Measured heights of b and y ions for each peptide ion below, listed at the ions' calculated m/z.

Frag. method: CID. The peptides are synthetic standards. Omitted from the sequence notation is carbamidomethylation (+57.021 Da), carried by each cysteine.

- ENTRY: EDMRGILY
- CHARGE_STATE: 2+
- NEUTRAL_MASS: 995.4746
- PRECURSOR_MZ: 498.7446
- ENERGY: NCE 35
Peak m/z   abundance  Ion
================================
815.408    100        b7
295.165    91         y2
182.081    87         y1
702.324    46         b6
408.249    33         y3
752.412    5          y6
532.218    3          b4
621.372    3          y5
245.077    2          b2
351.666    2          b6^2+
465.271    2          y4

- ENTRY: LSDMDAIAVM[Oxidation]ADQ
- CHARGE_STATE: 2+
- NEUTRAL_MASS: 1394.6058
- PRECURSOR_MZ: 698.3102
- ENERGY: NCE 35
Peak m/z   abundance  Ion
================================
650.281    100        y6
746.339    87         b7
916.444    69         b9
480.176    53         y4
579.244    16         y5
817.376    15         b8
633.255    12         b6
763.365    9          y7
1063.480   4          b10
1249.544   4          b12
562.218    3          b5
262.103    2          y2
333.140    2          y3
834.403    2          y8
949.430    2          y9
1134.517   1          b11

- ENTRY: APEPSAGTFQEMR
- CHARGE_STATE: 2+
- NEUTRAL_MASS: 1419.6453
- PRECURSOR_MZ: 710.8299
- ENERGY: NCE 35
Peak m/z   abundance  Ion
================================
1123.520   100        y10
562.264    90         y10^2+
868.398    38         y7
675.311    23         y12^2+
553.262    17         b6
939.435    14         y8
298.140    13         b3
1252.563   12         y11
306.159    11         y2
563.261    11         y4
1026.467   10         y9
811.377    9          y6
1115.500   9          b11
626.785    8          y11^2+
435.202    6          y3
482.225    4          b5
1246.541   3          b12
513.737    2          y9^2+
610.283    2          b7
858.399    2          b9
986.458    2          b10

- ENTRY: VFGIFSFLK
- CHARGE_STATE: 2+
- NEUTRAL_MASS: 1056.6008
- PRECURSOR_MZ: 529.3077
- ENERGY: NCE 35
Peak m/z   abundance  Ion
================================
811.471    100        y7
641.366    33         y5
247.144    20         b2
417.250    10         b4
479.773    8          y8^2+
304.166    6          b3
494.297    6          y4
958.540    6          y8
754.450    4          y6
407.265    3          y3
564.318    3          b5
911.503    3          b8
247.652    2          y4^2+
260.197    2          y2
798.419    2          b7
651.350    1          b6

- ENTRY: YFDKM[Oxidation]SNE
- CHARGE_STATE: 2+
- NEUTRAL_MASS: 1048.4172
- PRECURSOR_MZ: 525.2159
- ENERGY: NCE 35
Peak m/z   abundance  Ion
================================
739.293    100        y6
311.139    30         b2
451.689    25         b7^2+
902.371    21         b7
443.684    18         y7^2+
426.166    13         b3
624.266    13         y5
788.328    10         b6
886.361    10         y7
496.171    9          y4
262.103    5          y2
701.296    5          b5
349.135    3          y3
554.261    3          b4
312.637    1          y5^2+
351.152    1          b5^2+

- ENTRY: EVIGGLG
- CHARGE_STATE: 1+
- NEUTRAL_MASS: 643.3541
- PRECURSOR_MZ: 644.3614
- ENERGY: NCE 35
Peak m/z   abundance  Ion
================================
569.329    100        b6
416.250    31         y5
456.245    23         b5
303.166    7          y4
342.202    5          b3
399.224    5          b4
229.118    3          b2
246.145    2          y3

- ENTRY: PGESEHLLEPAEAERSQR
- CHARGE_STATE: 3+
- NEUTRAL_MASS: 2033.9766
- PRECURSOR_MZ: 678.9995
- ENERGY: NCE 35
Peak m/z   abundance  Ion
================================
768.400    100        y13^2+
643.328    68         y11^2+
876.437    53         y15^2+
522.265    52         y9^2+
699.870    34         y12^2+
832.921    31         y14^2+
969.469    27         y17^2+
586.786    25         y10^2+
940.958    20         y16^2+
637.258    15         b6
750.342    14         b7
992.468    14         b9
373.699    12         y6^2+
930.940    9          b17^2+
273.659    8          y4^2+
863.426    8          b8
500.199    6          b5
284.124    5          b3
371.156    4          b4
546.311    4          y4
823.394    4          b15^2+
1043.523   4          y9
390.210    3          y3
580.783    3          b11^2+
746.390    3          y6
375.674    2          b7^2+
438.220    2          y7^2+
496.738    2          b9^2+
545.264    2          b10^2+
875.433    2          y7
1289.601   2          b12
319.132    1          b6^2+
473.739    1          y8^2+
745.344    1          b14^2+
866.910    1          b16^2+
1489.681   1          b14

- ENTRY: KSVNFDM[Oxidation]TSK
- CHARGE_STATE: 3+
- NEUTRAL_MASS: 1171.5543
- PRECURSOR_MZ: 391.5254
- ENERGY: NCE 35
Peak m/z   abundance  Ion
================================
429.246    100        b4
482.228    87         y4
346.174    78         b6^2+
372.665    70         y6^2+
597.255    65         y5
513.732    35         b9^2+
419.692    30         b7^2+
299.131    26         y5^2+
315.203    26         b3
335.193    26         y3
479.221    22         y8^2+
522.737    22         y9^2+
215.126    17         b4^2+
234.145    17         y2
241.618    17         y4^2+
576.314    17         b5
147.113    13         y1
288.661    13         b5^2+
744.323    13         y6
470.216    9          b8^2+
216.134    4          b2
691.341    4          b6

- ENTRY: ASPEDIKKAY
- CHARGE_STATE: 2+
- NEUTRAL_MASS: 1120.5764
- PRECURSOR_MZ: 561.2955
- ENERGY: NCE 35
Peak m/z   abundance  Ion
================================
482.261    100        y8^2+
525.777    6          y9^2+
470.759    4          b9^2+
737.419    4          y6
622.392    3          y5
963.515    3          y8
182.081    2          y1
253.118    2          y2
381.213    2          y3
509.308    2          y4
869.473    2          b8
613.283    1          b6
866.462    1          y7
940.510    1          b9

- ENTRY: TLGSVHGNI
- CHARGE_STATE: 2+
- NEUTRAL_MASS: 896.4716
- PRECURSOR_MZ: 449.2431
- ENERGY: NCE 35
Peak m/z   abundance  Ion
================================
683.347    100        y7
215.139    30         b2
440.225    22         y4
383.696    4          b8^2+
539.294    3          y5
626.326    3          y6
766.384    3          b8
272.160    2          b3
342.177    2          y7^2+
398.719    2          y8^2+
595.320    2          b6
359.193    1          b4

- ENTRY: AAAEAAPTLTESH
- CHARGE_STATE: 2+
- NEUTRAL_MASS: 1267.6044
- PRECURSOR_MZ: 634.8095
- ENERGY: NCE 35
Peak m/z   abundance  Ion
================================
784.384    100        y7
485.235    57         b6
855.421    37         y8
926.458    18         y9
414.198    16         b5
563.772    11         y11^2+
343.161    9          b4
586.283    7          y5
473.199    5          y4
528.254    5          y10^2+
796.420    4          b9
1055.500   4          y10
214.119    3          b3
372.151    2          y3
582.288    2          b7
599.291    2          y12^2+
687.331    2          y6
897.468    2          b10
243.109    1          y2
344.169    1          y6^2+